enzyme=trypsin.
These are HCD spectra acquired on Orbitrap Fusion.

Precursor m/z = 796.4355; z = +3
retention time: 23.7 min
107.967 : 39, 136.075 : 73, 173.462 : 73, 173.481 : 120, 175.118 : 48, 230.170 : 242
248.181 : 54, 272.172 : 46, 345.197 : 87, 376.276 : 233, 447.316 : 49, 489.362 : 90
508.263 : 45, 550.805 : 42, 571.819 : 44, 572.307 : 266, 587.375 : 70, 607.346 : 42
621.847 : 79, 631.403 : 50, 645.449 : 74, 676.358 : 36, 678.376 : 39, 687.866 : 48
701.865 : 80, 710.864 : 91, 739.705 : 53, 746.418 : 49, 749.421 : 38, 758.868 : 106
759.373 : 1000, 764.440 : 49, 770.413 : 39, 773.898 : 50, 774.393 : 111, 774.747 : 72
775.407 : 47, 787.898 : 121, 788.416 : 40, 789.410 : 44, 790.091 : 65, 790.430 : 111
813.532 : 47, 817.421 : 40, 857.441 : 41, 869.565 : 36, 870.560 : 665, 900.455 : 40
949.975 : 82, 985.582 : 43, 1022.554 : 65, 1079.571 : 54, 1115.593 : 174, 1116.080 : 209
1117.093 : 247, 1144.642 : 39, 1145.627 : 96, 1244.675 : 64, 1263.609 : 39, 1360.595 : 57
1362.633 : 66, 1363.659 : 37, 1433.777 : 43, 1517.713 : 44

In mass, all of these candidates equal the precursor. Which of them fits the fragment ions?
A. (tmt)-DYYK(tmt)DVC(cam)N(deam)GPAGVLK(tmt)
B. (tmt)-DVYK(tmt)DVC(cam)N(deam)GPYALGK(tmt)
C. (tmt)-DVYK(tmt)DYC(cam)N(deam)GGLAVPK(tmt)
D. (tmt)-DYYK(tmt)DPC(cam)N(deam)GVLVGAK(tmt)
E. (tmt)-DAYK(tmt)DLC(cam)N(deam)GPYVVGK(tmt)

It is A, (tmt)-DYYK(tmt)DVC(cam)N(deam)GPAGVLK(tmt).

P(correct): 99%
Peak assignments: y1 = 376.276 | y2 = 489.362 | y4 = 645.449 | y6 = 813.532 | y7 = 870.560 | y8 = 985.582 | y9 = 1145.627 | y10 = 1244.675 | b1 = 345.197 | b2 = 508.263 | b5++ = 572.307 | b6++ = 621.847 | b7++ = 701.865 | b8 = 1517.713 | b8++ = 759.373 | b12++ = 900.455 | b13++ = 949.975 | p-H2O+++ = 790.430 | Imm-Y = 136.075 | whole tag = 230.170